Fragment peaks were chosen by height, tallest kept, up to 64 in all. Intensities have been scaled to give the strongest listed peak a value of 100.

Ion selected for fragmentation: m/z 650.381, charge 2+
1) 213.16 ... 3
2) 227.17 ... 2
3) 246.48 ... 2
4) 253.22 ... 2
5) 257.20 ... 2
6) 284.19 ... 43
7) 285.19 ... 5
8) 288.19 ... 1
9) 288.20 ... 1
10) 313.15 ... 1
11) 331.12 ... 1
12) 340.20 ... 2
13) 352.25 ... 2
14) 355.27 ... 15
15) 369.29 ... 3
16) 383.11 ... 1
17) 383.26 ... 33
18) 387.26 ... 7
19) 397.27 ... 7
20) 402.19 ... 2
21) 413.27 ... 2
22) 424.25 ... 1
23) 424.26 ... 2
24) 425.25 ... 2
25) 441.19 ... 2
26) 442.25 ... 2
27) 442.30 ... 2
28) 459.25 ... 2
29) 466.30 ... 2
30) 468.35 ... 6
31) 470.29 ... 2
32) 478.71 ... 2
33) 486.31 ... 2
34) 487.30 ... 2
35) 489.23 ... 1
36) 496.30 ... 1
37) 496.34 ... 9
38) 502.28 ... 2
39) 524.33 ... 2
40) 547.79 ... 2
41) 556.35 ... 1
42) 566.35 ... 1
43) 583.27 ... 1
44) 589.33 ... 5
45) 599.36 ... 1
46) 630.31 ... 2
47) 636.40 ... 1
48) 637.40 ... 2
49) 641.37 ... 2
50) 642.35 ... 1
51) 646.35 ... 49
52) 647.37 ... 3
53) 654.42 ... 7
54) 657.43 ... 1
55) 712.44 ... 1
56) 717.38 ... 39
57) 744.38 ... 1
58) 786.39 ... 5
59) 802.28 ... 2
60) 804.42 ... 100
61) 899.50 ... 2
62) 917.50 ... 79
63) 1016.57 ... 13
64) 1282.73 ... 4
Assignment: GLLVISAGSDVLR
Conf.: 99%
Could also be: none
Matched intensity: 84%; Backbone bonds with an ion: 8 of 12; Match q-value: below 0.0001; Order not shown by the fragments: G1-L3, S9-D10, L12-R13
Peak identities: int LV (213.16), int LL (227.17), b3 (284.19), y2 (288.20), a4 (355.27), b4 (383.26), y3 (387.26), int LVIS (413.27), y9++ (459.25), a5 (468.35), b5 (496.34), y5 (589.33), b7-H2O (636.40), precursor-H2O++ (641.37), y6 (646.35), b7 (654.42), y7 (717.38), y8-H2O (786.39), y8 (804.42), y9-H2O (899.50), y9 (917.50), y10 (1016.57)

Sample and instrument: The peptides come from proteins digested with trypsin.